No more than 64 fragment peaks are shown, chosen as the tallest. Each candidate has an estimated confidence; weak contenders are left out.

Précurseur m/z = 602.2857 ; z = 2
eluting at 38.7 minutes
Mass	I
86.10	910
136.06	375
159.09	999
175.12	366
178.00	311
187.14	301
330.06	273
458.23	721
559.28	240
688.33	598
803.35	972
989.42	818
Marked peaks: 175.12 -> y1 +R; 458.23 -> y4 +PAD; 559.28 -> y5 +T; 688.33 -> y6 +E; 803.35 -> y7 +D; 989.42 -> y8 +W; 187.14 -> a2; 86.10 -> imm. L/I; 159.09 -> imm. W
Putative peptide: LTWDETPADR (99%)
Theoretical neutral mass: 1202.5568 Da; Intensity explained: 86%; From protein: Pre-rRNA-processing protein ESF1 (ESF1, Q06344); Organism: Saccharomyces cerevisiae; Order taken from the database: L1-T2, P7-D9

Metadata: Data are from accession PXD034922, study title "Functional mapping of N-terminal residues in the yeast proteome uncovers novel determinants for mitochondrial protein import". The material is from Saccharomyces cerevisiae. Recorded for this sample: strain: BY4741; material: cells; genotype: MAK3-protein A tagged; treatment: bait Mak3p (NatC); extract: IgG affinity purification of translating ribosomes (sel-TRAP). The digestion used trypsin. MS2 spectra: HCD, acquired on Q Exactive.